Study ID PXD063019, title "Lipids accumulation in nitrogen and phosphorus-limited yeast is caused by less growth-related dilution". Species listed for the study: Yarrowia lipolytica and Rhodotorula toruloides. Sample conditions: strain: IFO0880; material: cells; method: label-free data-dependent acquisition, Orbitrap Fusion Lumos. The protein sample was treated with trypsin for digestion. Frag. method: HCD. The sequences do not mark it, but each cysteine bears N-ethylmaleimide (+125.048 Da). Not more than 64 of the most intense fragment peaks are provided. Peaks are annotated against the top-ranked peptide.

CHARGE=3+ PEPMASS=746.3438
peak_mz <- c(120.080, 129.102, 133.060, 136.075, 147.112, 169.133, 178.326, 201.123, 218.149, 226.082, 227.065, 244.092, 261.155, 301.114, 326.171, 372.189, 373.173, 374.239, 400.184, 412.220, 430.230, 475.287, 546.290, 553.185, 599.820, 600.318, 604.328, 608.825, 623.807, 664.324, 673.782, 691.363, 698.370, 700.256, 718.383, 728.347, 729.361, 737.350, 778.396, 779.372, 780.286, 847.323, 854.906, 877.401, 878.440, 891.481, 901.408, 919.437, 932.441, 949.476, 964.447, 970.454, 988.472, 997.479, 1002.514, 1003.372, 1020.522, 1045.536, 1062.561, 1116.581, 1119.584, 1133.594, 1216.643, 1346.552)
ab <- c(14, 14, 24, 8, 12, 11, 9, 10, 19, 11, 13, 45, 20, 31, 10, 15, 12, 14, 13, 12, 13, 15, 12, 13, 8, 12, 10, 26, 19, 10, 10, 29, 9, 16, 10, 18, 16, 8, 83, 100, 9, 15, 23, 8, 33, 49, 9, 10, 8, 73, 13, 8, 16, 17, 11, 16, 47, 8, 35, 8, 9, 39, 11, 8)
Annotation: 147.112 y1 +K; 218.149 y2 +A; 475.287 y5 +GTV; 604.328 y6 +E; 691.363 y7 +S; 778.396 y8 +S; 891.481 y9 +L; 1020.522 y10 +E; 1119.584 y11 +V; 1216.643 y12 +P; 608.825 y12²⁺; 919.437 y17²⁺; 997.479 y19²⁺ +GV; 244.092 b2 +DQ; 301.114 b3 +G; 400.184 b4 +V; 553.185 b5 +E(al); 700.256 b6 +F; 847.323 b7 +F; 1346.552 b12; 129.102 y1-H2O; 201.123 y2-NH3; 1002.514 y10-H2O; 599.820 y12-H2O²⁺; 600.318 y12-NH3²⁺; 988.472 y19-H2O²⁺; 226.082 b2-H2O; 227.065 b2-NH3; 1003.372 b9-H2O; 372.189 a4; 326.171 internal PVE; 120.080 imm. F
Rank 1: DQGVEFFSSPVELSSEGTVAK plus an aluminium ion in place of three protons (+23.958 Da), site not determined - probable, 90%